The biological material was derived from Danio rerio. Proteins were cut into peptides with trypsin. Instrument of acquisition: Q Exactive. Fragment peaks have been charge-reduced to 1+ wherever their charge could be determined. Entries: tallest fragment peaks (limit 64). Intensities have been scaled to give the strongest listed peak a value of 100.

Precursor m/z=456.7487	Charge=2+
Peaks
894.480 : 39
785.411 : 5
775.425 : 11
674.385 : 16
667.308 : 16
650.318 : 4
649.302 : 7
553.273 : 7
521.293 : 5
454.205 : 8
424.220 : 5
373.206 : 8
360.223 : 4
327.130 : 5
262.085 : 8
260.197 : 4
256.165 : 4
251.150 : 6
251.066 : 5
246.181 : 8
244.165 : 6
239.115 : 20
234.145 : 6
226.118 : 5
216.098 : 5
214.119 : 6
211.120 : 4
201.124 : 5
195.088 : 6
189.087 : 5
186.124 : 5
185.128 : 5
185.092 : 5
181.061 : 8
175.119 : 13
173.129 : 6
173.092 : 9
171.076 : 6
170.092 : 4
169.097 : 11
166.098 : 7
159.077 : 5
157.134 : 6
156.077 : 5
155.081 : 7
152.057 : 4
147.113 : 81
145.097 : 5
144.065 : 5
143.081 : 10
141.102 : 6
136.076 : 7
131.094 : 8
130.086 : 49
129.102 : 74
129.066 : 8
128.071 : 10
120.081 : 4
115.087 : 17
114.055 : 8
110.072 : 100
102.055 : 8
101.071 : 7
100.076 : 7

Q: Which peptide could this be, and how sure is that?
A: HTSGAVNVK (99%)

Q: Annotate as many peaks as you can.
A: 110.072 [imm(H)]; 147.113 [y1]; 129.102 [y1-18]; 130.086 [y1-17]; 239.115 [b2]; 667.308 [b7]; 674.385 [y7]; 775.425 [y8]; 454.205 [b5]; 129.066 [internal GA]; 246.181 [y2]; 553.273 [b6]; 649.302 [b7-18]; 101.071 [internal GA-28]; 171.076 [internal TS-18]; 214.119 [internal VN]; 216.098 [internal SGA]; 189.087 [internal TS]; 186.124 [internal VN-28]; 360.223 [y3]; 211.120 [a2]